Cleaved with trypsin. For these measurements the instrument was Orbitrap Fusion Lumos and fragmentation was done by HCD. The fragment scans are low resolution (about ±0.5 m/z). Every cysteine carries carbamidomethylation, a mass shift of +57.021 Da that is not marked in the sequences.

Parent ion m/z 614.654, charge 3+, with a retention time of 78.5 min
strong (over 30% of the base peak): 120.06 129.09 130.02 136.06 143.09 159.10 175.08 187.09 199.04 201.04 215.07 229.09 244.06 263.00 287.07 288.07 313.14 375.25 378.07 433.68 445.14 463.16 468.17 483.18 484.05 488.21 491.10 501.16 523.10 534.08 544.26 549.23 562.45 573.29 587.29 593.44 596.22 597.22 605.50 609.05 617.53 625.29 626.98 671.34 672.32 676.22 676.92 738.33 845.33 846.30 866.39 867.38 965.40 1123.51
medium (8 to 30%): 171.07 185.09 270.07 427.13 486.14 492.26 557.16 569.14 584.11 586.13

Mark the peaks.
y1 +R: 175.08
y3 +LS: 375.25
y4 +I: 488.21
y5 +H: 625.29
y6 +L: 738.33
y8 +GA: 866.39
y8++: 433.68
y9++ +V: 483.18
y10++ +T: 534.08
y11 +G: 1123.51
y11++: 562.45
y12++ +E: 626.98
y13++ +V: 676.22
b2 +M[+15.9949]D: 263.00
b3 +D: 378.07
b4 +I: 491.10
y8 M+1: 867.38

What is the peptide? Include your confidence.
M[+15.9949]DDIVEGTVGALHILSR
Posterior probability: 99%
Other possibilities: none found

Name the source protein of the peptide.
Beta-catenin (A0A913WY16), residues 552 to 568.